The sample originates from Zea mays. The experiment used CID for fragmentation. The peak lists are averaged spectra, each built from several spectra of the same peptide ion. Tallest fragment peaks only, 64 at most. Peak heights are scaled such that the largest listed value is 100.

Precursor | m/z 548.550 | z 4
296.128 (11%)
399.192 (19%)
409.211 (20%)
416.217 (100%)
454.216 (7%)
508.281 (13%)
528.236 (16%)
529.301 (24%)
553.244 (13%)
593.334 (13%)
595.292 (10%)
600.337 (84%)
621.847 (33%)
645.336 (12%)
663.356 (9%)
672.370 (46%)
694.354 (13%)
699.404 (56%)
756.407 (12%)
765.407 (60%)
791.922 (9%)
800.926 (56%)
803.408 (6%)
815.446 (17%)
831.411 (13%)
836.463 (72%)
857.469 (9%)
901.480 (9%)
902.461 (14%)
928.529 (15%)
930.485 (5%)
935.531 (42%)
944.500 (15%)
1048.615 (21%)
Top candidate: FGVSSLAWTGHLVHVAIPGSR (confident)
Molecular formula: C101H155N29O26; Theoretical neutral mass: 2190.1698 Da; Bond coverage: 14 of 20
Ions assigned: {"296.128": "internal-TGH", "399.192": "y_4-NH3", "409.211": "internal-TGHL", "416.217": "y_4", "529.301": "y_5", "593.334": "y_11(2+)", "600.337": "y_6", "621.847": "y_12(2+)", "672.370": "y_13(2+)", "699.404": "y_7", "756.407": "y_14-H2O(2+)", "765.407": "y_14(2+)", "791.922": "y_15-H2O(2+)", "800.926": "y_15(2+)", "836.463": "y_8", "857.469": "y_16(2+)", "935.531": "y_9", "944.500": "y_18(2+)", "1048.615": "y_10"}